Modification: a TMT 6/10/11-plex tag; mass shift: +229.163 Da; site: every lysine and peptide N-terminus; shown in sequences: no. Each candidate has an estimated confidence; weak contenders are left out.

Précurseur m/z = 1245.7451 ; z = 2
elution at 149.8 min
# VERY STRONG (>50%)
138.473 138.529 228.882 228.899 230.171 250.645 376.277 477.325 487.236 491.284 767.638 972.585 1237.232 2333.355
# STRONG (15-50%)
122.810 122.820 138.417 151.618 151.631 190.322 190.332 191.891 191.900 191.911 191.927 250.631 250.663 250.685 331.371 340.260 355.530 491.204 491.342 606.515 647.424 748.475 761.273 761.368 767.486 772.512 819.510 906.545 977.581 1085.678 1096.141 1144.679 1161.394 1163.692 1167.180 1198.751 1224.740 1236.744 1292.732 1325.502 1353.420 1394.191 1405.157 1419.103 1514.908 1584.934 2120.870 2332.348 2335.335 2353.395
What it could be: {"ANKAELIESVASATGLTK": "almost certain"}
Chemical formula: C101[13C]12H195N24[15N]3O34 | Matched intensity: 31% | Bonds covered: 12 of 17 | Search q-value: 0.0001 | Species: Lacticaseibacillus rhamnosus | Measured neutral mass: 2489.476 Da | Stretches of unproven order: A1-K3, A4-E5, S9-V10, G15-L16
Peak labels: prec-NH3++ 1237.232; whole tag 230.171; y1 376.277; y2 477.325; b5 972.585; y5 748.475; b7 1198.751; y11 1292.732; prec-H2O++ 1236.744; y10 1163.692; y7 906.545; y4 647.424; b3 772.512; b6 1085.678; y8 977.581; y6 819.510; b11 1584.934

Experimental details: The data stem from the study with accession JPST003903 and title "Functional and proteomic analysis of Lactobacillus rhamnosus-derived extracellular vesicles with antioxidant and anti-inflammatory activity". This sample is of Lacticaseibacillus rhamnosus origin. Sample conditions: strain: BS-Pro-8 (KCTC 15876BP); material: bacterial vesicles (extracellular vesicles and cell-derived vesicles, pooled); method: TMT 6-plex, nano-LC C18, Orbitrap Exploris 480; tmt channels: extracellular vesicles and cell-derived vesicles. Protease used: trypsin. Fragmentation used: HCD.